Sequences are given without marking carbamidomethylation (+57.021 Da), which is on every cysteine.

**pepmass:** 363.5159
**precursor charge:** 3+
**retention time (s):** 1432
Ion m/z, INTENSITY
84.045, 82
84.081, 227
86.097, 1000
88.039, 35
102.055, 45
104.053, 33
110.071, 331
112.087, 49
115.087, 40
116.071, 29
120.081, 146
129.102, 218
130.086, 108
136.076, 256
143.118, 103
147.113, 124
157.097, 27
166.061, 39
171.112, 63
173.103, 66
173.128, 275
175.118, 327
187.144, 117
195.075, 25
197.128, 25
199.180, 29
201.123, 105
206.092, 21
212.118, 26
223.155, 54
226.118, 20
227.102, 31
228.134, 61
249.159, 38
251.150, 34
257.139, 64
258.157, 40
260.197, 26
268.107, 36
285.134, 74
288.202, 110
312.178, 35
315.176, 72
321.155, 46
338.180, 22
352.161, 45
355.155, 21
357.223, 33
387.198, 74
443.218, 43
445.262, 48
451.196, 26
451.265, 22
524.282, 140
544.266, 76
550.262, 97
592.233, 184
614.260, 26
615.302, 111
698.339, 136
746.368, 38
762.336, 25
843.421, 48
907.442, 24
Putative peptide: VGGIM(+15.99)ATMHR
Est. probability: 99%
Close rivals: -
PTMs: oxidation on M5
Theoretical neutral mass: 1087.5267 Da
Intensity explained: 42%
Cleavages seen: 7 of 9
Observed mass: 1087.526 Da
Residues the ladder does not order: V1-G2, G3-I4
Fragment ions:
86.10	imm L/I
104.05	imm M
110.07	imm H
112.09	imm R-NH3
129.10	a2
157.10	b2
175.12	y1
228.13	internal GGI
312.18	y2
443.22	y3
544.27	y4
615.30	y5
698.34	y6-CH4SO
762.34	y6

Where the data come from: This sample is of Schistosoma mansoni origin. Sample conditions: material: male head; time: adult, 45 days after mouse infection; sex: male. The proteins were cleaved with trypsin.